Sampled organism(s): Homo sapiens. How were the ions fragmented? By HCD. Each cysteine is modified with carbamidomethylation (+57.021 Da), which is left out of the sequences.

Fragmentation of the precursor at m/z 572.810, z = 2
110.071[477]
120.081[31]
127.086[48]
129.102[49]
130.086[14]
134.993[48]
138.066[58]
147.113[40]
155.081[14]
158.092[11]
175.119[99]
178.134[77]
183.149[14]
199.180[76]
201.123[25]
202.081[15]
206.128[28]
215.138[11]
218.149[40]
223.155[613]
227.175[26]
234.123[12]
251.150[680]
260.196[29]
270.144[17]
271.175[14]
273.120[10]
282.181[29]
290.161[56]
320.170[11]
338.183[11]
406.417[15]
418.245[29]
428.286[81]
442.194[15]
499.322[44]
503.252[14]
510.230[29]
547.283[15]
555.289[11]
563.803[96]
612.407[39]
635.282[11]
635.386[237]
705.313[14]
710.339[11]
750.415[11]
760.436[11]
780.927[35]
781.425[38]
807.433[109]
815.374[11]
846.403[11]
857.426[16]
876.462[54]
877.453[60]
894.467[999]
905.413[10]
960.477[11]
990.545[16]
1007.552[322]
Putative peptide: HLSGDSLFLR
Assignment confidence: 99%
Molecular formula: C51H81N15O15 | Matched intensity: 77% | Protein's organism: Homo sapiens | Precursor neutral mass: 1143.605 Da | Order taken from the database: S6-L7, F8-L9
Ions assigned:
894.467 → y8
251.150 → b2
223.155 → a2
110.071 → immonium H
1007.552 → y9
635.386 → y5
807.433 → y7
175.119 → y1
563.803 → precursor-H2O++
876.462 → y8-H2O
120.081 → immonium F
418.245 → y3-NH3
510.230 → b5
201.123 → internal-LS
271.175 → y2-NH3
320.170 → b3-H2O
750.415 → y6
710.339 → b7
158.092 → y1-NH3
338.183 → b3